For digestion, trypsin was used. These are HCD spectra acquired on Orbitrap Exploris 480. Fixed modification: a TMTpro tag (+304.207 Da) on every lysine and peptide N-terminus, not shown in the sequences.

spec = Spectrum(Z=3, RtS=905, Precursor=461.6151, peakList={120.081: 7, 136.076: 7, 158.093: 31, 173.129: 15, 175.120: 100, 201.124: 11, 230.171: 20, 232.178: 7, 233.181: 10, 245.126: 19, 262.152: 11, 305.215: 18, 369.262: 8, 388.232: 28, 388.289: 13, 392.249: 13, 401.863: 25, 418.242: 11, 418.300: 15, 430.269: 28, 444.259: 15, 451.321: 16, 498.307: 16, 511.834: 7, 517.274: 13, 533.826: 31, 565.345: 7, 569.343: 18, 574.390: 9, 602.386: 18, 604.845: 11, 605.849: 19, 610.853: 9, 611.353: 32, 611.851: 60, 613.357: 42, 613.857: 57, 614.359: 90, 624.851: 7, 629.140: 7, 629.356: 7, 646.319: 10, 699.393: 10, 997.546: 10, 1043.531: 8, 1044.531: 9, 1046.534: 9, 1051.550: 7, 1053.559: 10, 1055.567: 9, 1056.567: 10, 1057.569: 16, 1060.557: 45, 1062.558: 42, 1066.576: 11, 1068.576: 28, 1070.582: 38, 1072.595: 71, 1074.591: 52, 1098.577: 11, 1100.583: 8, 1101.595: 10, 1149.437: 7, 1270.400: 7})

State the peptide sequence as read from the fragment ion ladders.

The precursor sits at m/z 461.6151 with charge 3+, so the neutral mass is 1381.823 Da.

y series, read from the C-terminus, beginning at water plus a proton (19.018):
y1 175.120: +156.102 = R
y 388.232: +213.112 = tentatively G + R, or N + V, order unknown
y 517.274: +129.042 = E
y 646.319: +129.045 = E
From the last y ion to the intact peptide (MH+): 736.51 = K(+304.21) with the terminal +304.21

Reading, N- to C-terminus: KEE{213.112}R (unresolved stretches are given as masses).

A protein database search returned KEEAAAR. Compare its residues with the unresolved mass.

213.112 Da is AAA, whose residues add up to 213.111.
Peptide mass: 1381.817 Da (calculated).

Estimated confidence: very high, 99%
Fragment matches: y1-NH3 at 158.093 | y1 at 175.120 | intact tag at 305.215 | b1++ at 369.262 | y4 at 388.232 | b3++ at 498.307 | y5 at 517.274 | b4++ at 533.826 | b5++ at 569.343 | y6 at 646.319